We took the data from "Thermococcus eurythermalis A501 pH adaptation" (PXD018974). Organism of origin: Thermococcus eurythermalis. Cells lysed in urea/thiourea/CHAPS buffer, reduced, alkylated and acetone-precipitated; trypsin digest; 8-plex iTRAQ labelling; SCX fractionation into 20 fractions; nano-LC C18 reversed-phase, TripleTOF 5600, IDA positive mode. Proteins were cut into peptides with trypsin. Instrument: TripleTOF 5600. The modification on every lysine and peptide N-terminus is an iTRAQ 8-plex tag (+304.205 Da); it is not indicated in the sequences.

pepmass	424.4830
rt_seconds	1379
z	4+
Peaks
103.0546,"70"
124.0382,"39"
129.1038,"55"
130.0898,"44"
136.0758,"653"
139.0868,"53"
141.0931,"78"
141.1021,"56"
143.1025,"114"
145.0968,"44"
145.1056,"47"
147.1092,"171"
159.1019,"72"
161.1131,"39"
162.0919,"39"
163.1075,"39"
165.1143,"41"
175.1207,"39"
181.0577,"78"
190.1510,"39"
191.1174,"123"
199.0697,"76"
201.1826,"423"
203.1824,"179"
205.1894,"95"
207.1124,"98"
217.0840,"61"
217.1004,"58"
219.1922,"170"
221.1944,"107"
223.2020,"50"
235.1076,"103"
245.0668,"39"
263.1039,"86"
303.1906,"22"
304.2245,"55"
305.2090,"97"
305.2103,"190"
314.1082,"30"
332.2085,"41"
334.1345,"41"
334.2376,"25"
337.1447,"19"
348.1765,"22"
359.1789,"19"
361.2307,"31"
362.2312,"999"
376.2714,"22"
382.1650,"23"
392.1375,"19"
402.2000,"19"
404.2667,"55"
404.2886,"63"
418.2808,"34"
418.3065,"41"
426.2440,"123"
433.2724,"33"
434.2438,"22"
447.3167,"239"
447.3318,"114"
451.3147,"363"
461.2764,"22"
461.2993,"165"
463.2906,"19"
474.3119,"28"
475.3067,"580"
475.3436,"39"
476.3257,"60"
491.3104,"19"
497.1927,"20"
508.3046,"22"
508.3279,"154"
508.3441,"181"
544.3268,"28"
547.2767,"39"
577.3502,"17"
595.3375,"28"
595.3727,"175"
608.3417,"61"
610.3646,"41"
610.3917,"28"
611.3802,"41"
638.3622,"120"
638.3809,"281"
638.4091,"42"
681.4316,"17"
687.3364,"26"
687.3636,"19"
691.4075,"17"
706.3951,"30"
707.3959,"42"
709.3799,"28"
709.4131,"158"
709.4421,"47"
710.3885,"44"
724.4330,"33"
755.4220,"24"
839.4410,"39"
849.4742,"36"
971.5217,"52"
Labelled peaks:
136.08: immonium Y
199.07: internal-ES-H2O
207.11: internal-YA-CO
217.08: internal-ES
235.11: internal-YA
263.10: internal-FD
305.21: whole tag
334.13: internal-AFD
334.24: a1
362.23: b1
447.32: a2
451.31: y1
475.31: b2
491.31: y2-NH3
508.34: y2
577.35: y3-H2O
595.37: y3
610.39: a3
638.38: b3
681.43: a4
691.41: b4-H2O
706.40: y4-H2O
707.40: y4-NH3
709.41: b4
724.43: y4
839.44: y5
971.52: b6
Peptide call: GIYAFDESGK [confident]
Mods: only the fixed ones
Chemical formula: C63[13C]14H119N17[15N]2O23
Error: -6.3 ppm
Intensity explained: 51%
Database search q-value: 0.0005
Protein: C/D box methylation guide ribonucleoprotein complex aNOP56 subunit (TEU_00595, A0A097QR59)
Residues: 11-20